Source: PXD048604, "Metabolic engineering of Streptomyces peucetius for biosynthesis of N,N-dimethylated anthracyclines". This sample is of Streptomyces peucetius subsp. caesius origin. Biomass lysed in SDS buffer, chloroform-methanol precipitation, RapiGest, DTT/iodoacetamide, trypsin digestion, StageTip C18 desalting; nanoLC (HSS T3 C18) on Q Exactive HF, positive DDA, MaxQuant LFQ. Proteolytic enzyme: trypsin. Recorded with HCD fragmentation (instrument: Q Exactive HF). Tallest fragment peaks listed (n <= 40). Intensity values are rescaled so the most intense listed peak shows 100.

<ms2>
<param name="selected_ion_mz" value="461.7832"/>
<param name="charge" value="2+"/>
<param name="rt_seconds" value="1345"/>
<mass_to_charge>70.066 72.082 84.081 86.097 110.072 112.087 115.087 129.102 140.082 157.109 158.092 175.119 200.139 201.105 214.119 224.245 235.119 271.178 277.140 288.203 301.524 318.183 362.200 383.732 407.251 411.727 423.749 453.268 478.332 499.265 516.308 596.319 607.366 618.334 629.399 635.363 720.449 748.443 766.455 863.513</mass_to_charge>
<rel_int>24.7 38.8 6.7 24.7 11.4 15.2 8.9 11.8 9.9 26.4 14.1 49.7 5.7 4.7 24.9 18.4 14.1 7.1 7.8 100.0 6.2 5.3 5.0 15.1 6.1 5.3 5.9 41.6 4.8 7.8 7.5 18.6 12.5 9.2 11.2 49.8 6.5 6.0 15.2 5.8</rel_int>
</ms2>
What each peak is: imm(V) 72.08, imm(L/I) 86.10, imm(H) 110.07, imm(R-NH3) 112.09, y1-H2O 157.11, y1-NH3 158.09, y1 175.12, y2-NH3 271.18, b2-NH3 277.14, y2 288.20, b5²⁺ 318.18, y6²⁺ 383.73, b3 407.25, precursor-NH3²⁺ 453.27, y4 516.31, a5 607.37, b5-NH3 618.33, y5 629.40, b5 635.36, a6 720.45, b6 748.44, y6 766.46
Candidates:
#1 RHLVELR [tentative, 50%]
#2 RHLVEIR [tentative, 50%]